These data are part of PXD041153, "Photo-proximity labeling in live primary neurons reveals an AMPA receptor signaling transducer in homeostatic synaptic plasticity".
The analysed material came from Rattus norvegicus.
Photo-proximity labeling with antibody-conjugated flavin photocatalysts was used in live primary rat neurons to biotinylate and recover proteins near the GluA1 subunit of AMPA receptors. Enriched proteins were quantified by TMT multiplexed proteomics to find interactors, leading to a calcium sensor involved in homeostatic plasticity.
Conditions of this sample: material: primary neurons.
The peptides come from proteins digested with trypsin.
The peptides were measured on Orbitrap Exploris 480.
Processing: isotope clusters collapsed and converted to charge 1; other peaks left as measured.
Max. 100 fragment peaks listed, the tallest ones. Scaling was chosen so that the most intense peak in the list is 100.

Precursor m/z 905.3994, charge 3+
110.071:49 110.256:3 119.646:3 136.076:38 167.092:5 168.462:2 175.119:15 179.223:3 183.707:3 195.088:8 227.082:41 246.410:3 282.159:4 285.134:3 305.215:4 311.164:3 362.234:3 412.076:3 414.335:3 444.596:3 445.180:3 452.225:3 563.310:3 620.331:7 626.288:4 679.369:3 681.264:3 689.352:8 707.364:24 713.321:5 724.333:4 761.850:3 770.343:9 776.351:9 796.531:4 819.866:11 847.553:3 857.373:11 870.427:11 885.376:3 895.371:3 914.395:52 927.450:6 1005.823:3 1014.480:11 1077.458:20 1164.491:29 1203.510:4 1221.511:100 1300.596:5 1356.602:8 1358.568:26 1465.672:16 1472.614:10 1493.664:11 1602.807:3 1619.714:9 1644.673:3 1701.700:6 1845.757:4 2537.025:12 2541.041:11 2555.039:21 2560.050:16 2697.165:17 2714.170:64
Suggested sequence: [TMTpro]-GSGGGSYGSGGGGGGHGSYGSGSSSGGYR (confidence 0.99)
Formula: C103[13C]7H161N35[15N]2O44
Calculated monoisotopic mass: 2713.1674 Da
Error: +3.3 ppm
Explained intensity: 73%
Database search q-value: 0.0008
Protein's organism: Homo sapiens
Measured neutral mass: 2713.176 Da
Residues the ladder does not order: S2-G4, G26-Y28
Annotated peaks: 110.071 Imm-H | 136.076 Imm-Y | 167.092 int GH-CO | 175.119 y1 | 195.088 int GH | 305.215 cleaved tag | 362.234 b1 | 445.180 int HGSY | 452.225 y4 | 563.310 b4 | 620.331 b5 | 626.288 y6 | 679.369 a6 | 689.352 b6-H2O | 707.364 b6 | 713.321 y7 | 770.343 y8 | 857.373 y9 | 870.427 b7 | 914.395 y10 | 927.450 b8 | 1014.480 b9 | 1077.458 y11 | 1164.491 y12 | 1203.510 y13-H2O | 1221.511 y13 | 1356.602 b15 | 1358.568 y14 | 1465.672 a16 | 1472.614 y16 | 1493.664 b16 | 1619.714 b18-H2O | 2714.170 precursor